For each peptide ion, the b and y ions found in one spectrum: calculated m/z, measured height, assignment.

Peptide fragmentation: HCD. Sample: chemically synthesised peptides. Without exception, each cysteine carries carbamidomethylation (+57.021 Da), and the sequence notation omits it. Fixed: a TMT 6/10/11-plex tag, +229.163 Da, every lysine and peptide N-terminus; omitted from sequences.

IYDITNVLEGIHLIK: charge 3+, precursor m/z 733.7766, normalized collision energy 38
343.254 150 b1
370.255 679 y4^2
376.276 659 y1
426.797 30 y5^2
455.308 120 y6^2
489.360 999 y2
506.318 60 b2
519.829 50 y7^2
576.371 50 y8^2
602.444 649 y3
621.345 320 b3
625.905 10 y9^2
733.451 100 y11^2
734.429 400 b4
739.503 400 y4
789.993 10 y12^2
799.443 90 b12^2
835.476 110 b5
847.506 10 y13^2
852.587 30 y5
855.985 40 b13^2
909.608 100 y6
912.527 10 b14^2
929.038 10 y14^2
949.519 310 b6
1038.651 80 y7
1048.588 210 b7
1151.735 40 y8
1161.672 60 b8
1290.714 40 b9
1347.736 90 b10
1460.820 40 b11

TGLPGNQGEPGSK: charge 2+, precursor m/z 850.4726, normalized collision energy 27
331.218 120 b1
376.276 90 y1
388.239 90 b2
463.308 40 y2
501.323 999 b3
520.329 10 y3
598.376 20 b4
600.315 320 y10^2
617.382 769 y4
655.398 30 b5
656.857 30 y11^2
685.367 20 y12^2
746.425 20 y5
769.441 50 b6
803.446 90 y6
897.499 70 b7
931.505 30 y7
954.521 20 b8
1083.563 240 b9
1102.569 20 y9
1199.622 320 y10
1324.669 10 b12
1369.727 20 y12

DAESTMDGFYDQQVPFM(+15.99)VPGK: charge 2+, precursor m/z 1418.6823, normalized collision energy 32
345.197 100 b1
376.276 70 y1
416.234 30 b2
433.297 30 y2
530.350 999 y3
545.277 90 b3
629.418 140 y4
632.309 40 b4
733.357 60 b5
776.454 20 y5
864.397 70 b6
979.424 340 b7
1020.575 410 y7
1036.445 40 b8
1119.643 30 y8
1183.514 70 b9
1346.577 30 b10
1461.604 80 b11
1717.721 30 b13
1816.790 40 b14

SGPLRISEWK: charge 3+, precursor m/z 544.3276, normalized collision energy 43
317.202 210 b1
370.734 310 b5^2
374.224 999 b2
376.276 679 y1
427.276 20 b6^2
470.793 40 b7^2
471.276 70 b3
524.311 30 y6^2
535.314 180 b8^2
562.355 609 y2
580.853 20 y7^2
584.361 300 b4
628.353 50 b9^2
629.379 40 y8^2
657.890 110 y9^2
691.398 170 y3
740.462 10 b5
778.430 400 y4
891.514 170 y5
1069.620 40 b8
1255.700 10 b9

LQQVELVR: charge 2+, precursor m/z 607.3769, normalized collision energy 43
175.119 999 y1
274.187 100 y2
343.254 340 b1
387.271 260 y3
471.313 310 b2
516.314 60 y4
599.371 410 b3
615.382 40 y5
698.440 180 b4
743.441 40 y6
827.482 320 b5
871.500 90 y7
940.567 60 b6

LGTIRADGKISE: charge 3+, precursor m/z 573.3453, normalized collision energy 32
148.060 20 y1
235.092 50 y2
343.254 70 b1
348.177 10 y3
385.758 120 b5^2
400.276 20 b2
421.276 30 b6^2
478.790 999 b7^2
501.323 140 b3
507.301 10 b8^2
552.814 20 y8^2
609.356 20 y9^2
614.407 90 b4
659.880 20 y10^2
688.391 190 y11^2
705.434 20 y4
762.456 529 y5
877.483 70 y6
948.520 80 y7
956.573 20 b7
1013.594 10 b8

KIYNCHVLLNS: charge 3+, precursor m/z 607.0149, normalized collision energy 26
220.093 220 y2
333.177 85 y3
446.261 51 y4
489.313 34 b4^2
569.328 237 b5^2
637.858 999 b6^2
687.392 542 b7^2
743.934 339 b8^2
800.476 102 b9^2

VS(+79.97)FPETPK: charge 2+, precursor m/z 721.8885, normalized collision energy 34
329.239 519 b1
376.276 230 y1
473.328 999 y2
496.237 80 b2
574.376 240 y3
643.305 50 b3
703.419 60 y4
800.472 559 y5
869.401 30 b5
947.540 160 y6
1114.538 20 y7